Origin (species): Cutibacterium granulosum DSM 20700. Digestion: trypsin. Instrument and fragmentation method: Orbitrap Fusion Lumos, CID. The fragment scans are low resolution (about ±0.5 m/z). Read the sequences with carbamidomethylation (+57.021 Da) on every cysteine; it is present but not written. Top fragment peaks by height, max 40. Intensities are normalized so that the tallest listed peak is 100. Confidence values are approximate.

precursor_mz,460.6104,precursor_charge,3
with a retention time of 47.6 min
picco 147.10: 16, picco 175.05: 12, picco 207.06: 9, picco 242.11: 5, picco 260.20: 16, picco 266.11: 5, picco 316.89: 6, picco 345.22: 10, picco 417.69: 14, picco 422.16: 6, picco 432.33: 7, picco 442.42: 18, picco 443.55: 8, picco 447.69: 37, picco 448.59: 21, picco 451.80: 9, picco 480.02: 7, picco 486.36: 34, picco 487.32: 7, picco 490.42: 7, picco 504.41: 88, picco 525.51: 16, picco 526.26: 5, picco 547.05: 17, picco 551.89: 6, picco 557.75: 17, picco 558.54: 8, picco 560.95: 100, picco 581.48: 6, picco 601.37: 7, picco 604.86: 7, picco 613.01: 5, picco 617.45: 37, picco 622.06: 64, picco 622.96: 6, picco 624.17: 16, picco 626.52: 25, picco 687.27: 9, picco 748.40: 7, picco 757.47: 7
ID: HQRPLFDILLK
How sure: 99%
Modifications: none
Monoisotopic mass: 1378.8085 Da
Precursor error: +0.6 ppm
Bonds covered: 9 of 10
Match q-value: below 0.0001
Source protein: UbiD family decarboxylase (H641_01473, U1GJ90)
Location: 173-183
Protein's organism: Cutibacterium granulosum
Order not fixed by the main ion series: P4-L5
Peak labels:
147.10  y1
242.11  y2-H2O
260.20  y2
266.11  b2
316.89  b5²⁺
422.16  b3
447.69  b7²⁺
480.02  y8²⁺
486.36  y4
487.32  y4+i
504.41  b8²⁺
551.89  b9-H2O²⁺
557.75  y9²⁺
560.95  b9²⁺
601.37  y5
613.01  y10-H2O²⁺
617.45  b10²⁺
622.06  y10²⁺
748.40  y6